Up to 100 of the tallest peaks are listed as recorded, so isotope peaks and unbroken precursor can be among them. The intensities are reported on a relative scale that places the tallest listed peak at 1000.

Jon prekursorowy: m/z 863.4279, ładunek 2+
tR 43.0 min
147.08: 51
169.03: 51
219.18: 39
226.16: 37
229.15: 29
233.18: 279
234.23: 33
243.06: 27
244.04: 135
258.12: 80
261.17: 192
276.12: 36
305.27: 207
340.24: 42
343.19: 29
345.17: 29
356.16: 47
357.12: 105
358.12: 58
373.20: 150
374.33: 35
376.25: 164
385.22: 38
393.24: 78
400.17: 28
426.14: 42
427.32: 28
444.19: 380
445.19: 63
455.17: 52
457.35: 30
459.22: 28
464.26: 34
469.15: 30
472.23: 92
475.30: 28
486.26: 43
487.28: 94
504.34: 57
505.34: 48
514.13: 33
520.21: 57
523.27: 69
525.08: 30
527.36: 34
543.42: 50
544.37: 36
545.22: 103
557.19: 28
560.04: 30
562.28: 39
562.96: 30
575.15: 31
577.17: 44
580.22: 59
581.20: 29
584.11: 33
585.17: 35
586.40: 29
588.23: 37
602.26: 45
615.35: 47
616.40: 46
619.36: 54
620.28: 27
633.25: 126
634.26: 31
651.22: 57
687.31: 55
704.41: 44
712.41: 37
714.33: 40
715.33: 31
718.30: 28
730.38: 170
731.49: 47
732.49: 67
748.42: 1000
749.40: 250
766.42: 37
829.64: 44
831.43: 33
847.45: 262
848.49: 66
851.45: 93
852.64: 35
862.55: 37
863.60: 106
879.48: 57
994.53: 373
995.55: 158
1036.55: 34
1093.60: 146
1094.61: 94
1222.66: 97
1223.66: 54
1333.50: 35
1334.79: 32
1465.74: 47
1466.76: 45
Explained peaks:
748.42 → y7
994.53 → y9
233.18 → a2
847.45 → y8
749.40 → y7 isotope
305.27 → y3
261.17 → b2
730.38 → y7-18
376.25 → b3
995.55 → y9 isotope
1093.60 → y10
633.25 → b5
1222.66 → y11
1094.61 → y10 isotope
487.28 → b4-17
851.45 → a7
523.27 → y4
732.49 → b6
848.49 → y8 isotope
580.22 → y5
504.34 → b4
879.48 → b7
1223.66 → y11 isotope
147.08 → y1
1465.74 → y13
731.49 → y7-18 isotope
615.35 → b5-18
1466.76 → y13 isotope
704.41 → a6
486.26 → b4-18
714.33 → b6-18
562.28 → y5-18
581.20 → y5 isotope
Ranked matches:
- FLDQEVFVPAGW[Dioxidation]TGK (90%)
Elemental formula: C81H116N18O24 | Calculated mass: 1724.8410 Da | Error: +0.2 ppm | Matched intensity: 57% | Protein match: Endoglucanase F (celCCF, P37698) | Protein positions: 579-593

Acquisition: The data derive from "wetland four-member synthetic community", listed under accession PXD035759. Sample conditions: organism: Ruminiclostridium cellulolyticum + Desulfovibrio vulgaris + Methanospirillum hungatei + Methanosaeta concilii; strain: H10 + Hildenborough + JF-1 + GP6; material: cells (quad-culture cell pellet); medium: modified VM medium with 10 g/L cellulose. The proteins had been digested by trypsin. The mass spectrometer used was LTQ Orbitrap Elite, with HCD as the fragmentation method. Fragment tolerance: 0.5 m/z.